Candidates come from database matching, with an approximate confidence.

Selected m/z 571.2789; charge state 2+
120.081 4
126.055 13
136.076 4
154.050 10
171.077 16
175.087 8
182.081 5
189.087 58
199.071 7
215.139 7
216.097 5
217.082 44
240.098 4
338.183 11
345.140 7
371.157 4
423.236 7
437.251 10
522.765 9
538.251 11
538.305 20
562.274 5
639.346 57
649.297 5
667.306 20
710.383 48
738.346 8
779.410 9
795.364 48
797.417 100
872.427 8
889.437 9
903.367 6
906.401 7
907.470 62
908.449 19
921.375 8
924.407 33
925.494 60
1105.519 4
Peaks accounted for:
182.081,y1
338.183,y2
437.251,y3
639.346,y5
710.383,y6
797.417,y7
217.082,b2
345.140,b3
779.410,y7-H2O
907.470,y8-H2O
908.449,y8-NH3
199.071,b2-H2O
189.087,a2
562.274,p-H2O^2
216.097,QS internal
136.076,Y immonium
First choice: SEQSATTVRY, firm
PTMs: none
Formula: C47H76N14O19
Error: +1.9 ppm
Intensity explained: 58%
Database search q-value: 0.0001
Protein: Sodium/hydrogen exchanger 3 (SLC9A3, P48764)
Taxon: Homo sapiens
Measured neutral mass: 1140.543 Da
Order not fixed by the main ion series: S1-E2
Probably mixed in: SEEGAEDRTF [z=2] - y3 423.236, y5 667.306, y6 738.346, y7 795.364, y8 924.407

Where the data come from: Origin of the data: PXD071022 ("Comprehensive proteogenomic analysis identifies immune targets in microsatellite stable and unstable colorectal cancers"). The sample was taken from Homo sapiens. Sample conditions: material: primary tumor tissue (sigmoid colon); clinical group: colon adenocarcinoma; extract: HLA class I peptides (W6/32 immunoprecipitation). No protease step here; the peptides were measured undigested. Mass spectrometer used: Orbitrap Ascend.